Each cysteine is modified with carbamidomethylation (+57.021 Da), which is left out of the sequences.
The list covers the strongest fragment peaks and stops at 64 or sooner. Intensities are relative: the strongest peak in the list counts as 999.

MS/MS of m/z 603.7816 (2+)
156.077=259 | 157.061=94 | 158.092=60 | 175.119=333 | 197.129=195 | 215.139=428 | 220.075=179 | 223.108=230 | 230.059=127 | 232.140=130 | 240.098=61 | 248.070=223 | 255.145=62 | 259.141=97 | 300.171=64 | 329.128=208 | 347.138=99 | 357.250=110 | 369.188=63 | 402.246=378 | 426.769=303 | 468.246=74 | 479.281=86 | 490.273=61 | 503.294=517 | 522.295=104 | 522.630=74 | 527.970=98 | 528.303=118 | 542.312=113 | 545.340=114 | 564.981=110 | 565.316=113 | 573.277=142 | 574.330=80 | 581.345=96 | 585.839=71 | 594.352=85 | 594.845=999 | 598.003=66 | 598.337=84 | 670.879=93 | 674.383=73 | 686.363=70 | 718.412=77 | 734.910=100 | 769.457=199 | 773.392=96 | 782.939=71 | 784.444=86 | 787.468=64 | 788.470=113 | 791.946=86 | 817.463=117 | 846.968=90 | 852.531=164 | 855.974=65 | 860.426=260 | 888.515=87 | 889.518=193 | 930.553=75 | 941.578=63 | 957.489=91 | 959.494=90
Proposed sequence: CSVSSLGFNVH
Posterior probability: 99%
Next best: none in contention
Bond coverage: 8 of 10
Annotation:
m/z 156.08: y1
m/z 220.08: a2
m/z 230.06: b2-H2O
m/z 248.07: b2
m/z 255.15: y2
m/z 329.13: b3-H2O
m/z 347.14: b3
m/z 369.19: y3
m/z 573.28: y5
m/z 686.36: y6
m/z 773.39: y7
m/z 860.43: y8
m/z 959.49: y9

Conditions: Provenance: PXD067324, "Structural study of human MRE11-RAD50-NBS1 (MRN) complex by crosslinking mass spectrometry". Source species: Homo sapiens. Recorded for this sample: material: purified recombinant MRN complex with ATM and DNA; strain: Expi293F (expression host); treatment: BS3 crosslinking with 80 bp dsDNA, ATP and ATM; extract: in-gel trypsin digest. Enzyme used for proteolysis: trypsin. Acquisition was done on Orbitrap Exploris 480. Peaks come from MaxQuant's processed lists, in which most multiply charged fragments are given as 1+.